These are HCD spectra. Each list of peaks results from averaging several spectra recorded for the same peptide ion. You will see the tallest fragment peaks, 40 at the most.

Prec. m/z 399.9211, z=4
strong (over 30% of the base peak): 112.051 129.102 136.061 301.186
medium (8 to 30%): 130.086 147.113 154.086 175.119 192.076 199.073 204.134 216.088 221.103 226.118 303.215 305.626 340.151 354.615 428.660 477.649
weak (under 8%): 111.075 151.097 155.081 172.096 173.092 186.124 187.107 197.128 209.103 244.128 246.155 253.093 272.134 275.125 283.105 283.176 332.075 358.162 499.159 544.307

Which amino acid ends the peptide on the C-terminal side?
The residue is lysine (K).

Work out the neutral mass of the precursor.
Result 1595.655 Da; calc: (m/z − 1.00728) × 4.

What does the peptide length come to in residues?
It has 13 residues.

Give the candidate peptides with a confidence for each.
HT[+79.9663]HHDMDVDKPGK
How sure: firm, 99%

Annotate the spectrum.
y1-H2O = 129.102, y1-NH3 = 130.086, y1 = 147.113, y3^2 = 151.097, y2-H2O = 186.124, y2-NH3 = 187.107, y2 = 204.134, b2-H3PO4 = 221.103, y3-H2O = 283.176, y3 = 301.186, b5-H3PO4^2 = 305.626, b5^2 = 354.615, b3-H3PO4 = 358.162, b7-H3PO4^2 = 428.660, b7^2 = 477.649, internal-HDMD = 499.159, y5 = 544.307